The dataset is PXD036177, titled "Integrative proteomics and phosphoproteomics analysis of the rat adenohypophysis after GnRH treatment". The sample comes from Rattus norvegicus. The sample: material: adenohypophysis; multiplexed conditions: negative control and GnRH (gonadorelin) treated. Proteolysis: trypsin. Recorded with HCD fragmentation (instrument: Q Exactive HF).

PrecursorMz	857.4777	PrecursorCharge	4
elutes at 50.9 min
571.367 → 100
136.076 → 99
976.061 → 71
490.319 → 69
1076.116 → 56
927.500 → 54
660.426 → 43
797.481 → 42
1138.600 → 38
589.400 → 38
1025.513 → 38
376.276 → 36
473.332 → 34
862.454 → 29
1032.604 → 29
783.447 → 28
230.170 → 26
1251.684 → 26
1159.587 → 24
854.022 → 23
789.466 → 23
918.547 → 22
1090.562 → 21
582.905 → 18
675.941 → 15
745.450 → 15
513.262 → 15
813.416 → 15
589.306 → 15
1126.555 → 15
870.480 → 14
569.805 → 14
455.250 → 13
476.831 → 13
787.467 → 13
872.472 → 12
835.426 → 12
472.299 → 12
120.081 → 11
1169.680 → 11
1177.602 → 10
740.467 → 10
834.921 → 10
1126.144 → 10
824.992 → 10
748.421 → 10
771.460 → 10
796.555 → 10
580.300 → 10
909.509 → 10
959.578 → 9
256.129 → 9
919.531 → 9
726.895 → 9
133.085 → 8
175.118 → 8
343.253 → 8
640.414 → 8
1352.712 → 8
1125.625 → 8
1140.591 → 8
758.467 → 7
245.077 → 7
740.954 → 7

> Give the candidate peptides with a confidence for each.
(tmt)-EIVPDSGYSVSIDEINEADLVRPLLPK(tmt)
How sure: 99%

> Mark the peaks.
  376.276 y1
  473.332 y2
  796.555 y5
  476.831 y6^2+
  582.905 y8^2+
  640.414 y9^2+
  675.941 y10^2+
  740.467 y11^2+
  797.481 y12^2+
  854.022 y13^2+
  918.547 y14^2+
  976.061 y15^2+
  1032.604 y16^2+
  1076.116 y17^2+
  472.299 b2
  571.367 b3
  783.447 b5
  870.480 b6
  927.500 b7
  1090.562 b8
  1177.602 b9
  1159.587 b9-H2O
  245.077 int(DE)
  136.076 imm Y
  230.170 tag ion

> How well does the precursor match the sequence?
+3.4 ppm, based on a calculated m/z of 857.4748.

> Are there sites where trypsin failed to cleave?
It has none.